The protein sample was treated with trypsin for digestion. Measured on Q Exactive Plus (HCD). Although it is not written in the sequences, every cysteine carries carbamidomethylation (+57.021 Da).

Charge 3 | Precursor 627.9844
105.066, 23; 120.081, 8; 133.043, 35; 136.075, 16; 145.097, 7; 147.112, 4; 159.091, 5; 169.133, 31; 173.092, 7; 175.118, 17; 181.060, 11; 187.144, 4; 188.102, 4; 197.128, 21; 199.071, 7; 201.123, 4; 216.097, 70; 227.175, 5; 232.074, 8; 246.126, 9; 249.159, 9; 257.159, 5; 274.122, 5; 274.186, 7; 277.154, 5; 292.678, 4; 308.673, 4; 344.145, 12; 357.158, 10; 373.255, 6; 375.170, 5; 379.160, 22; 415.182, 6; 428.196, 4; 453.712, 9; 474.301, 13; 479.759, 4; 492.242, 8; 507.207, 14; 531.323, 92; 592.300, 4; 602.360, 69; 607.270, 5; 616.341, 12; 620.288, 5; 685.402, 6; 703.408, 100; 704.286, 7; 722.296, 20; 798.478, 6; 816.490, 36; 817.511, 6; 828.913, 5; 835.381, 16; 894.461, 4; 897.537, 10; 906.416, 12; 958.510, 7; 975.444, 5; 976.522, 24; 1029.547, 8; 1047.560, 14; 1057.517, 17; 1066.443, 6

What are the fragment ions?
[(133.04, "C(cam) immonium"), (136.08, "Y immonium"), (145.10, "TA-CO internal"), (173.09, "TA internal"), (175.12, "y1"), (188.10, "a2"), (199.07, "b2-NH3"), (201.12, "TV internal"), (216.10, "b2"), (232.07, "AC internal"), (246.13, "CL-CO internal"), (249.16, "YL-CO internal"), (257.16, "y2-NH3"), (274.12, "CL internal"), (274.19, "y2"), (277.15, "YL internal"), (292.68, "y6-H2O^2"), (344.15, "LDD internal"), (357.16, "CLT-H2O internal"), (373.26, "y3"), (375.17, "CLT internal"), (379.16, "b3"), (415.18, "DDIA internal"), (474.30, "y4"), (479.76, "y9-H2O^2"), (492.24, "b4"), (507.21, "YLDD internal"), (531.32, "y5"), (602.36, "y6"), (607.27, "b5"), (685.40, "y7-H2O"), (703.41, "y7"), (704.29, "b6-H2O"), (722.30, "b6"), (798.48, "y8-H2O"), (816.49, "y8"), (835.38, "b7"), (906.42, "b8"), (958.51, "y9-H2O"), (976.52, "y9"), (1029.55, "y10-H2O"), (1047.56, "y10"), (1066.44, "b9")]

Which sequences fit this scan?
#1 SQYLDDIACLTAGTVVR, probability 0.99

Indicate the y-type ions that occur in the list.
y1, y2, y3, y4, y5, y6, y7, y8, y9 and y10.

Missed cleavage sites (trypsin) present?
None were missed.

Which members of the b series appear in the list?
b2, b3, b4, b5, b6, b7, b8 and b9.

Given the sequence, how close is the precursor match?
Calculated m/z 627.9840 implies an error of +0.6 ppm.